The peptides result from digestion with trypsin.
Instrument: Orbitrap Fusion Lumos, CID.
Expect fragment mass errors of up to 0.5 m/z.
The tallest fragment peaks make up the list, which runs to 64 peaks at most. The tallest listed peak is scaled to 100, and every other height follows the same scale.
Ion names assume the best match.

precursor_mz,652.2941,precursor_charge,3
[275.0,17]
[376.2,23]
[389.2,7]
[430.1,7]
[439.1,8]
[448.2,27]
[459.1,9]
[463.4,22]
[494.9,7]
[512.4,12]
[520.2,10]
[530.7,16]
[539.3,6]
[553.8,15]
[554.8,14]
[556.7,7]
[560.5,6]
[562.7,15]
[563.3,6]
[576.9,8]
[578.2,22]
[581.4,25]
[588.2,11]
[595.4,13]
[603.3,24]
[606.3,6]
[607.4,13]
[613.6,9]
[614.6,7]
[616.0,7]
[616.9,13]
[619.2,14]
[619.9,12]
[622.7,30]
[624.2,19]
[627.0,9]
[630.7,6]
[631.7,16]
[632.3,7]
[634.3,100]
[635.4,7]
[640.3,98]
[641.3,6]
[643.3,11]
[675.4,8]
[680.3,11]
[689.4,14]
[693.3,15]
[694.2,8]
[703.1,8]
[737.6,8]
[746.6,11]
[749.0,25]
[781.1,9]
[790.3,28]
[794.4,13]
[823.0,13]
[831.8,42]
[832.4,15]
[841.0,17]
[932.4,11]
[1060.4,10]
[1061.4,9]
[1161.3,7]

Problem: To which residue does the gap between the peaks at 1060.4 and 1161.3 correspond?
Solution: Observed 100.9, residue mass 101.0, matched to threonine (T).

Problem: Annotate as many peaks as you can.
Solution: 376.2 y1, 463.4 y2, 578.2 y3, 693.3 y4, 794.4 y5, 448.2 y6++, 512.4 y8++, 562.7 y9++, 627.0 y10++, 749.0 y12++, 841.0 y14++, 275.0 b2, 459.1 b4, 703.1 b6, 932.4 b8, 1060.4 b10, 530.7 b10++, 1161.3 b11, 581.4 b11++, 631.7 b12++, 689.4 b13++, 746.6 b14++, 790.3 b15++, 831.8 y14-H2O++, 539.3 b5-NH3, 622.7 b12-H2O++, 680.3 b13-H2O++, 694.2 y4 isotope

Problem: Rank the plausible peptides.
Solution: NC[Carbamidomethyl]PSPM[Oxidation]QTGATTDDSK[TMT6plex]
ID confidence: confident, 99%
Other candidates: none found

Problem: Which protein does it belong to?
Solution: ELAV-like protein 4 (ELAVL4, P26378), residues 35 to 50.

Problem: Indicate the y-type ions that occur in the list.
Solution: y1, y2, y3, y4, y5, y6, y8, y9, y10, y12 and y14.